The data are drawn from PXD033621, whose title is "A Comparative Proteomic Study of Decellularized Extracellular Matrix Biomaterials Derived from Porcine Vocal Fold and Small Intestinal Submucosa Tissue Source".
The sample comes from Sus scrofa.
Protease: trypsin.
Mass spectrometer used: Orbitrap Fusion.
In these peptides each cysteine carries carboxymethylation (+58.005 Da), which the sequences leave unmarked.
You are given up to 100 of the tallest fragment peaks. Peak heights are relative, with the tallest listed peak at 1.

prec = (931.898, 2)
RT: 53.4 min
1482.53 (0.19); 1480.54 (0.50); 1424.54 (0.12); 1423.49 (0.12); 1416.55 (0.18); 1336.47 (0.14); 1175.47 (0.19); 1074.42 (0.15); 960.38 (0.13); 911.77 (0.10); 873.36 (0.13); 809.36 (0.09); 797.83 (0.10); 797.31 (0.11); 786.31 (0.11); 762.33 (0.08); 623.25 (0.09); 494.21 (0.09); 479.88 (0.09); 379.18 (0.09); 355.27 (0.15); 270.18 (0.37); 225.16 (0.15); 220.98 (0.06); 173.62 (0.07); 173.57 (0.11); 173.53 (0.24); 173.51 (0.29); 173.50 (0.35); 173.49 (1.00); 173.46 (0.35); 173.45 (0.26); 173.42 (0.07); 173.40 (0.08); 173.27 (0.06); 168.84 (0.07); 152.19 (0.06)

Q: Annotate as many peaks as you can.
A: y3 +M[Oxidation]GR at 379.18, y4 +D at 494.21, y5 +E at 623.25, y6 +Y at 786.31, y8 +SS at 960.38, y9 +N at 1074.42, y10 +T at 1175.47, y11 +C at 1336.47, y12 +S at 1423.49, y13 +G at 1480.54, y14^2 +I at 797.31, b3 +VGL at 270.18, y16-18^2 at 873.36

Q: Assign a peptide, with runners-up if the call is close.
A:
1. VGLIGSCTNSSYEDM[Oxidation]GR (99%)

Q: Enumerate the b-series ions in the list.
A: b3.